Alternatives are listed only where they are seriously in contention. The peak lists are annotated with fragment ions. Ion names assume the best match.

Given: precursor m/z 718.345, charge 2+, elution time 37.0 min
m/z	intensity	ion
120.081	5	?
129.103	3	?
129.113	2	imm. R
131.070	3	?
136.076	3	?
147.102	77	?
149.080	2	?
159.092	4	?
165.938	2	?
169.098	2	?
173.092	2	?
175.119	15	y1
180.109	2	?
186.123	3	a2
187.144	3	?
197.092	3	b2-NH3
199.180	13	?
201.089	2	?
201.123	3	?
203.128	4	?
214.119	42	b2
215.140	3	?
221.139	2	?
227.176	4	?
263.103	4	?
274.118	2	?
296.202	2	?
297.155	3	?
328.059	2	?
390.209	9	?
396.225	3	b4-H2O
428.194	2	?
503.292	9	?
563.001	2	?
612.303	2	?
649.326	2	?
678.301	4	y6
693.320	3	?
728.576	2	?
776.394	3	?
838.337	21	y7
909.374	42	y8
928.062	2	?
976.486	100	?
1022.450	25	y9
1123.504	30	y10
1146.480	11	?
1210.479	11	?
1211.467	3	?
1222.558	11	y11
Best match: VNVTLAC[Carbamidomethyl]TETGDR
Reliability: almost certain, 99%
Could also be: none
Modifications: carbamidomethylation on C7
Elemental formula: C57H98N18O23S
Calculated mass: 1434.6773 Da
Cleavages seen: 7 of 12
Taxon: Bacillus amyloliquefaciens

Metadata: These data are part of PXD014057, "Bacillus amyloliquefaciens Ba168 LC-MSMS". The origin of the sample is Bacillus amyloliquefaciens. Sample conditions: strain: Ba168 (CGMCC 6462); material: culture supernatant proteins; medium: inorganic nitrogen medium (glucose, ammonium sulfate); time: 72 h; extract: ammonium sulfate precipitate, tryptic digest. Proteolysis: trypsin. The measurements were made on Q Exactive.